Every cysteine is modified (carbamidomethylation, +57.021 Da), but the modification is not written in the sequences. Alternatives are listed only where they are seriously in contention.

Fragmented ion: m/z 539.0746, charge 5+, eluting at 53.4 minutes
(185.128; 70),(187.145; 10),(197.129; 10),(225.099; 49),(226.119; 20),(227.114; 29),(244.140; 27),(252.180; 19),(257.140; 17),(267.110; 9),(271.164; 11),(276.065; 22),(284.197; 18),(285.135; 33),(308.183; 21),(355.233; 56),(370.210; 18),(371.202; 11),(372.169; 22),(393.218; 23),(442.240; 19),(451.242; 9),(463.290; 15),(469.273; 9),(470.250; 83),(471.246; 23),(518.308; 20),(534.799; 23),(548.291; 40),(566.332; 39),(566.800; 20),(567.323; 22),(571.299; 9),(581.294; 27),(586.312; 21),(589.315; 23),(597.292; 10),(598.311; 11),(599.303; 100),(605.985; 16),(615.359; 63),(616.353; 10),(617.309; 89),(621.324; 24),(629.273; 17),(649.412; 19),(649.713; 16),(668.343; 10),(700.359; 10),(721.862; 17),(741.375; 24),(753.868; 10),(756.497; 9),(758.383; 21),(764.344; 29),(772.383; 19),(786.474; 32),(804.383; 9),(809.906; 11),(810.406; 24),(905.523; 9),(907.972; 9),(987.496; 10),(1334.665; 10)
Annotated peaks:
621.32 y6
758.38 y7
586.31 y11(2+)
1334.67 y12
741.38 y13(2+)
809.91 y14(2+)
907.97 y16(2+)
244.14 b2
617.31 b5
764.34 b6
227.11 b2-NH3
599.30 b5-H2O
597.29 b10-NH3(2+)
589.32 a5
Top candidate: SRPEFM[+15.9949]LPVHFYGKVEHTNTGTK
Probability correct: 0.90
Modifications: oxidation on M6 | Elemental formula: C121H183N33O35S | Monoisotopic mass: 2690.3275 Da | Precursor error: +3.4 ppm | Explained intensity: 28% | Cleavages seen: 10 of 22 | Protein match: Glycogen phosphorylase, liver form (PYGL, P06737) | Taxon: Homo sapiens | Order not shown by the fragments: S1-R2, P3-F5, P8-V9, G13-E16, T18-K23
Another precursor seems to contribute: SHFEQWGTLTDCVVM[+15.9949]RDPNTKR, charge 5, m/z 539.46; its peaks: b2 225.10, b3 372.17, y4 518.31, y5 615.36, b5 629.27

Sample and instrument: Organism(s): Homo sapiens. The protein sample was treated with trypsin for digestion. Peptides were fragmented with HCD.